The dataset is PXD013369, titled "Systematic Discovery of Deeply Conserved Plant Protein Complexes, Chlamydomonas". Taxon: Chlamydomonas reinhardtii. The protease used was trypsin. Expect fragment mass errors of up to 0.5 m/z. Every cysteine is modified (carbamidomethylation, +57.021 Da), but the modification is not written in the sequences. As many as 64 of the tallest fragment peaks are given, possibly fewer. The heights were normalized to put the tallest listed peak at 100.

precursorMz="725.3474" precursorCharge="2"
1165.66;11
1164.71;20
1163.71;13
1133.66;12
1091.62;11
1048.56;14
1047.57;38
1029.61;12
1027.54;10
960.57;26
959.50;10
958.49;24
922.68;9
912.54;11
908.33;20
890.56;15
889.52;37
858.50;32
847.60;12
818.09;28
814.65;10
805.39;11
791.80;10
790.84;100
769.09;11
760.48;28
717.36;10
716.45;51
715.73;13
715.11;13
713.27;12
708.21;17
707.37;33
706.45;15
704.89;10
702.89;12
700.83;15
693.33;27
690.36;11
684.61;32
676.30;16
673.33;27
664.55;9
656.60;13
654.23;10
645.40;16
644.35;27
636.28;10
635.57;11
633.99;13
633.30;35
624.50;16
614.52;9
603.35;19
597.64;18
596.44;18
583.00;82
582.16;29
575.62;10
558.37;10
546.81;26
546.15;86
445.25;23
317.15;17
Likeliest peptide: LAAM[Oxidation]SAEDSIQAAR
Certainty: 99%
Other possibilities: none
Molecular formula: C58H100N18O23S
Calculated monoisotopic mass: 1448.6929 Da
Precursor mass error: -8.8 ppm
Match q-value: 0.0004
Organism: Chlamydomonas reinhardtii
Order taken from the database: L1-A2, A3-M4, I10-Q11, A12-R14
Labelled peaks: [(317.15, "y3"), (445.25, "y4 or y8++"), (558.37, "y5"), (633.30, "y12++"), (645.40, "y6"), (690.36, "b7"), (716.45, "precursor-H2O++"), (760.48, "y7"), (805.39, "b8"), (889.52, "y8"), (890.56, "y8 13C"), (960.57, "y9"), (1029.61, "y10-H2O"), (1047.57, "y10"), (1048.56, "y10 13C"), (1133.66, "b11")]